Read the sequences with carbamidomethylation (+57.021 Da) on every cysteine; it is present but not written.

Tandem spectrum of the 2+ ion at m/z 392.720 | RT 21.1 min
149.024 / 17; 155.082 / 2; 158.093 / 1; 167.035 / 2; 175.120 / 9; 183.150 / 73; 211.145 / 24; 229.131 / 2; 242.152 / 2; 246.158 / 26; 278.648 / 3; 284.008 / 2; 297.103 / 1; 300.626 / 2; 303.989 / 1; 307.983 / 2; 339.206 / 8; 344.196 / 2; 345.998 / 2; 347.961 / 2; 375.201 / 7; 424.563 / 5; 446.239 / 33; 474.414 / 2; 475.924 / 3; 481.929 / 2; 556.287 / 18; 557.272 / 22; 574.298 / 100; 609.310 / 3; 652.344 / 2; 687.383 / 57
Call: PLQAEAR [0.99]
PTMs: none
Calculated monoisotopic mass: 783.4239 Da
Species: Homo sapiens
Order taken from the database: none
Explained peaks: y1+ +R = 175.120, y2+ +A = 246.158, y3+ +E = 375.201, y4+ +A = 446.239, y5+ +Q = 574.298, y6+ +L = 687.383, y6++ = 344.196, b2+ +PL = 211.145, b3+ +Q = 339.206, y1-NH3+ = 158.093, y2-NH3+ = 229.131, y5-H2O+ = 556.287, y5-NH3+ = 557.272, y5-H2O++ = 278.648, a2+ = 183.150, int LQ = 242.152

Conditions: The sample was sourced from Homo sapiens. Protease used: trypsin. Fragmentation method: HCD.